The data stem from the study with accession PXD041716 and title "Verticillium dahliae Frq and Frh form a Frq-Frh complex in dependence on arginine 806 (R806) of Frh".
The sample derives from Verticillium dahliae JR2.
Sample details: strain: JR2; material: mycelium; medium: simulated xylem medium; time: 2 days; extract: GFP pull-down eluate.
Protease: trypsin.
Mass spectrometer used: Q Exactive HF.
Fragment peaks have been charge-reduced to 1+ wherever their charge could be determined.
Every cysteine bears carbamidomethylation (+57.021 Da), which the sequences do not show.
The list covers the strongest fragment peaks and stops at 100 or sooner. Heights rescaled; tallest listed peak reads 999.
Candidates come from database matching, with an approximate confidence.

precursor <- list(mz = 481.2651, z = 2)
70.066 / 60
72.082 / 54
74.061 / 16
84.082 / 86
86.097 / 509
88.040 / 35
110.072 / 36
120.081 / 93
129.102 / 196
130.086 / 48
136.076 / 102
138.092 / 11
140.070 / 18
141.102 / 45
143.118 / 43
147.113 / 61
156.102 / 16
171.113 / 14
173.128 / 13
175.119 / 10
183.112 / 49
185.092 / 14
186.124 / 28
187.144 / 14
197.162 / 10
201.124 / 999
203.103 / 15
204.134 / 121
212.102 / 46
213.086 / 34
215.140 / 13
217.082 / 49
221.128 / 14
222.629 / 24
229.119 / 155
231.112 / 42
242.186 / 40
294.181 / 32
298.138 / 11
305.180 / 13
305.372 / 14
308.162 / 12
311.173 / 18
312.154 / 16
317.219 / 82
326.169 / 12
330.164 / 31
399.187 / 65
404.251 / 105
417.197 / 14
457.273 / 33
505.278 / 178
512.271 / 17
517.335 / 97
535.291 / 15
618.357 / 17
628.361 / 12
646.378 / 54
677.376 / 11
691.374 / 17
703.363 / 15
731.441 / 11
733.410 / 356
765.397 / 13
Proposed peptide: DLSELSLGK
Confidence: 99%
Close rivals: n/a
Chemical formula: C41H72N10O16; Error: +3.0 ppm; Share of listed intensity explained: 71%; Backbone bonds with an ion: 7 of 8; Protein: NEDD8-conjugating enzyme UBC12 (BJF96_g7235, A0A2J8BXJ2); Protein's organism: Verticillium dahliae; Neutral mass: 960.516 Da
Peak annotations:
147.113	y(1)
204.134	y(2)
317.219	y(3)
404.251	y(4)
517.335	y(5)
646.378	y(6)
733.410	y(7)
229.119	b(2)
129.102	y(1)-H2O
130.086	y(1)-NH3
186.124	y(2)-H2O
628.361	y(6)-H2O
298.138	b(3)-H2O
88.040	a(1)
201.124	a(2)
143.118	internal LG-CO
171.113	internal LG
217.082	internal SE
312.154	internal LSE-H2O
330.164	internal LSE
417.197	internal SELS
84.082	immonium K-NH3
86.097	immonium L/I